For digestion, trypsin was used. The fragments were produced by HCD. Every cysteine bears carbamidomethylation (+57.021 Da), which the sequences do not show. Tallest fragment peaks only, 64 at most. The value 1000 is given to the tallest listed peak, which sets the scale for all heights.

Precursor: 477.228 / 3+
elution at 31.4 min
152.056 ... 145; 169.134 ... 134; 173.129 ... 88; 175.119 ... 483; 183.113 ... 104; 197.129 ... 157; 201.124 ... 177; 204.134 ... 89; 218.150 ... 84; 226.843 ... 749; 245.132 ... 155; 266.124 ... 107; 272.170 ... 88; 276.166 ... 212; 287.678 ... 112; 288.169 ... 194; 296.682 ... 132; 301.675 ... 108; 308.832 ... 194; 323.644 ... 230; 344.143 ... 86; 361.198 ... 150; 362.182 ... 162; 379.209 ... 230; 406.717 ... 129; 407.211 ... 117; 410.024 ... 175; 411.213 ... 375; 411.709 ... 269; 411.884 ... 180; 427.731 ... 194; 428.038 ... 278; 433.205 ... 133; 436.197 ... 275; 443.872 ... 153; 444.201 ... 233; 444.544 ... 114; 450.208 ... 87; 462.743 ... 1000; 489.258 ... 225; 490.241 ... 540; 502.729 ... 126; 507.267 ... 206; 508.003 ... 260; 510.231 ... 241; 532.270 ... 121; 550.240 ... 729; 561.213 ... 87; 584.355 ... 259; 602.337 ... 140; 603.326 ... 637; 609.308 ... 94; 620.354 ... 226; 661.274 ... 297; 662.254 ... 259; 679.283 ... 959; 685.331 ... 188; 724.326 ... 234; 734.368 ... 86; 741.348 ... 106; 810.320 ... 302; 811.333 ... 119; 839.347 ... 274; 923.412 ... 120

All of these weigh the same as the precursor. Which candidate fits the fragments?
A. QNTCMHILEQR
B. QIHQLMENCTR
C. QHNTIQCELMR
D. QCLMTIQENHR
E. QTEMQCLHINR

B, i.e. QIHQLMENCTR.

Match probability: 99%
Annotation: 175.119 = y1, 245.132 = b4-H2O++, 266.124 = int. HQ, 276.166 = y2, 301.675 = b5-H2O++, 361.198 = b3-H2O, 362.182 = b3-NH3, 379.209 = b3, 436.197 = y3, 489.258 = b4-H2O, 490.241 = b4-NH3, 507.267 = b4, 550.240 = y4, 602.337 = b5-H2O, 603.326 = b5-NH3, 620.354 = b5, 661.274 = y5-H2O, 662.254 = y5-NH3, 679.283 = y5, 734.368 = b6-NH3, 810.320 = y6, 923.412 = y7